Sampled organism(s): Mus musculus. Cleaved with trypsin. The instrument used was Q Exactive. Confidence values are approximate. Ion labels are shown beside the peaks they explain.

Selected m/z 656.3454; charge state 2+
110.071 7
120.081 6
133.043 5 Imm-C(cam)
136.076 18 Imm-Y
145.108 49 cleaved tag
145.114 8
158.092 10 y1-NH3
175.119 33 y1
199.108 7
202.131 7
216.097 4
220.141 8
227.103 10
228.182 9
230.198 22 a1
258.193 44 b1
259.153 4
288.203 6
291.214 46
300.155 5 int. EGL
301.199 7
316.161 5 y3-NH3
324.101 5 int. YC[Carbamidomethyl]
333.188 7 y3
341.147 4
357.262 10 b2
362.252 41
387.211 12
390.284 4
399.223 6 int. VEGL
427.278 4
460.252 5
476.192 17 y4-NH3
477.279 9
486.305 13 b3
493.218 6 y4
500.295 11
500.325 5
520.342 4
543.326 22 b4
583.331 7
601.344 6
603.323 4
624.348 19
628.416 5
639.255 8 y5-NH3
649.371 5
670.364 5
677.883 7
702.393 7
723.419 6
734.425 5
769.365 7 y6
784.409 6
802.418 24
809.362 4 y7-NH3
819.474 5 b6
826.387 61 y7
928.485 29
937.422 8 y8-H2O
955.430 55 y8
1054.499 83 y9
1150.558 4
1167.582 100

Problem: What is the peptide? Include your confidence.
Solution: [iTRAQ4plex]-LVEGLYC[Carbamidomethyl]GTR (confidence 99%)

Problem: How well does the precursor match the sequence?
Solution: The m/z calculates to 656.3460, so the error is -0.9 ppm.

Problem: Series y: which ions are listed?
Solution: y1, y3, y4, y6, y7, y8 and y9.

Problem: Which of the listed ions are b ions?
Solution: b1, b2, b3, b4 and b6.